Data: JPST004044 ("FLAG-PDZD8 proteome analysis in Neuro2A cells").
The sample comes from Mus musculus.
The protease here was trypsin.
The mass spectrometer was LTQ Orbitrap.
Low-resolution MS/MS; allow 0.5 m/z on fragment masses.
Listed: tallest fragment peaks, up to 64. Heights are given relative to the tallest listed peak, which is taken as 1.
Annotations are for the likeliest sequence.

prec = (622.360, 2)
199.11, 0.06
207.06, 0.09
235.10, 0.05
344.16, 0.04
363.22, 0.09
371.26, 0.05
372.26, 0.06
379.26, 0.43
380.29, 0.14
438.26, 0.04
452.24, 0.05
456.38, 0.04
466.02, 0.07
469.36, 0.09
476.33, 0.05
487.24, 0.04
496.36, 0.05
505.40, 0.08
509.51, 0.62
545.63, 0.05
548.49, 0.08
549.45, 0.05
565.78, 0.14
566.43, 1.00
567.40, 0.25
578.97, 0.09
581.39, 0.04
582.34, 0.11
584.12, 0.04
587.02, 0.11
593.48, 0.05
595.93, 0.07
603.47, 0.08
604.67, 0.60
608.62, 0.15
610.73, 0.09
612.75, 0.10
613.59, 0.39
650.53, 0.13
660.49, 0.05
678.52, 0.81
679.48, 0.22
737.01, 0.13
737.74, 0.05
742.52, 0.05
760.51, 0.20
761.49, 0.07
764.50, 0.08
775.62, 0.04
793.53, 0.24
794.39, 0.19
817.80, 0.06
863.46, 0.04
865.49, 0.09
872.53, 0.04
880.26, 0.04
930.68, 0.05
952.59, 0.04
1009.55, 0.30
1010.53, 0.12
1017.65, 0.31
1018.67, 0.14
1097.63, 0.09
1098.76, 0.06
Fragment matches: 566.43: y5+; 678.52: b6+; 509.51: y9++; 613.59: precursor-H2O++; 1017.65: y9+; 567.40: y5+ iso1; 679.48: b6+ iso1; 760.51: y6+; 1018.67: y9+ iso1; 565.78: y10++; 650.53: a6+; 1097.63: b10+; 469.36: y4+; 548.49: y5-H2O+; 761.49: y6+ iso1; 466.02: y8++; 372.26: y3+; 1098.76: b10+ iso1; 371.26: b4+; 930.68: y8+; 452.24: y4-NH3+; 742.52: y6-H2O+; 660.49: b6-H2O+; 775.62: b7+; 872.53: b8+; 456.38: a5+
Top candidate: LISGIH(cam)PPPQK
Certainty: probable, 90%
Mods: carbamidomethylation on H6
Species: Mus musculus
Stretches of unproven order: P9-Q10